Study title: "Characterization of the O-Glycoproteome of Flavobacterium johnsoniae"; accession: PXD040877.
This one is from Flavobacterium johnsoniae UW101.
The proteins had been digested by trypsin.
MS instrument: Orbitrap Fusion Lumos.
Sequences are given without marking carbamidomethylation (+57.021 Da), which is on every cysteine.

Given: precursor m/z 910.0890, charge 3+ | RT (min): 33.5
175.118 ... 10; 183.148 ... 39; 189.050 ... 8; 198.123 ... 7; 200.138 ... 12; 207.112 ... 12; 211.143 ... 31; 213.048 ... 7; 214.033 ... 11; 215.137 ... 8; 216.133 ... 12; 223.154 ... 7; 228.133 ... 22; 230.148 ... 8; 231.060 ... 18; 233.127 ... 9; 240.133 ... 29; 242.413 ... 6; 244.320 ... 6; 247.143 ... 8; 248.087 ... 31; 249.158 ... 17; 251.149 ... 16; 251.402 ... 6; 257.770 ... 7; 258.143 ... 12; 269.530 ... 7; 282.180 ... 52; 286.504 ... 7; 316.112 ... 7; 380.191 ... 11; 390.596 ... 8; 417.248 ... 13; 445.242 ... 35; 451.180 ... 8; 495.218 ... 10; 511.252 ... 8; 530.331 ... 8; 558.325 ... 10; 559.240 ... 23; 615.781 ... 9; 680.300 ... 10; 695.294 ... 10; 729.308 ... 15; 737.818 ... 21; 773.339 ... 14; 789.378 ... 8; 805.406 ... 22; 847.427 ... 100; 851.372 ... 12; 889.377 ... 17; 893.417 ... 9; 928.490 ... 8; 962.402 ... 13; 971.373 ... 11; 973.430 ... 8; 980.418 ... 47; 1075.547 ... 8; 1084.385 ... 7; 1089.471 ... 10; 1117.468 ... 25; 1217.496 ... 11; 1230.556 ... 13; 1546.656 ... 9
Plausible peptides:
#1 KETEYEAEHIEDAYSKPLAYIND - 0.90
Molecular formula: C121H178N28O44
Precursor mass error: -3.7 ppm
Explained intensity: 47%
Backbone bonds with an ion: 10 of 22
Protein match: Beta-lactamase domain protein (Fjoh_4881, A5FA92)
Species: Flavobacterium johnsoniae
Neutral mass: 2727.245 Da
Specificity: one end was not made by the enzyme
Residues whose order the peaks leave open: K1-E2, T3-A7, Y14-K16, P17-I21, N22-D23
Fragment assignments: 230.148 (a2) | 231.060 (y2-NH3) | 240.133 (b2-H2O) | 248.087 (y2) | 258.143 (b2) | 282.180 (internal PLA) | 316.112 (internal EDA) | 380.191 (internal EHI) | 445.242 (internal PLAY) | 495.218 (internal HIED) | 558.325 (internal PLAYI) | 559.240 (b9²⁺) | 615.781 (b10²⁺) | 680.300 (b11²⁺) | 729.308 (b12-NH3²⁺) | 737.818 (b12²⁺) | 773.339 (b13²⁺) | 805.406 (y7) | 851.372 (b7) | 889.377 (b15-H2O²⁺) | 962.402 (b8-H2O) | 980.418 (b8) | 1117.468 (b9) | 1230.556 (b10)